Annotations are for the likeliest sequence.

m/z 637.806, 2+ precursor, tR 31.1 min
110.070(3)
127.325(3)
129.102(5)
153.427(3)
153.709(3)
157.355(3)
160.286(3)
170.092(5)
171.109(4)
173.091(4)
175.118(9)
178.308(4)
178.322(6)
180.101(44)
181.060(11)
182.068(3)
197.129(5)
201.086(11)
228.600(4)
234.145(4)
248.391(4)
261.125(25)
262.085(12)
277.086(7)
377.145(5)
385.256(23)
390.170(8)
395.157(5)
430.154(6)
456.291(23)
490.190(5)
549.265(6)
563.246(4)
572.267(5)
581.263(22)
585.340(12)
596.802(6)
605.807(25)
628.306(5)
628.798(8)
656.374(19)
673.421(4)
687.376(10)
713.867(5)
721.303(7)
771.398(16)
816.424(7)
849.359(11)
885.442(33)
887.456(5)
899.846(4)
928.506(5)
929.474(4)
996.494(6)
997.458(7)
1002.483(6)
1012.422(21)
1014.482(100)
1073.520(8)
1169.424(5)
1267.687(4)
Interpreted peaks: {"173.09": "int. AE-CO", "175.12": "y(1)+", "197.13": "b(2)-CH4SO+", "201.09": "int. AE", "261.13": "b(2)+", "277.09": "int. M(ox)E", "385.26": "y(3)+", "390.17": "b(3)+", "430.15": "int. ENDA", "456.29": "y(4)+", "549.27": "y(10)-CH4SO++", "581.26": "y(10)++", "585.34": "y(5)+", "605.81": "prec-CH4SO++", "628.80": "prec-H2O++", "656.37": "y(6)+", "771.40": "y(7)+", "885.44": "y(8)+", "997.46": "y(9)-NH3+", "1014.48": "y(9)+"}
Possible peptides:
1) IM(ox)ENDAEAPIR	99%
Molecular formula: C52H87N15O20S | Calculated mass: 1273.5973 Da | Bonds covered: 9 of 10 | Residues whose order the peaks leave open: P9-I10

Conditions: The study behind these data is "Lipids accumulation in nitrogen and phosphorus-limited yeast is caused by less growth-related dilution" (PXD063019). Species in the dataset: Yarrowia lipolytica and Rhodotorula toruloides. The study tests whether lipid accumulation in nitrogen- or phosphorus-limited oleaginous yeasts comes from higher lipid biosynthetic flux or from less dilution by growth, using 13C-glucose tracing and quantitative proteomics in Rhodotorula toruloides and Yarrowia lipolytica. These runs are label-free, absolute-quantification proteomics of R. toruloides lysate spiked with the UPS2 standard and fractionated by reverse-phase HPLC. Conditions of this sample: strain: IFO0880; material: cells; method: label-free data-dependent acquisition, Orbitrap Fusion Lumos. The protease used was trypsin. These are HCD spectra.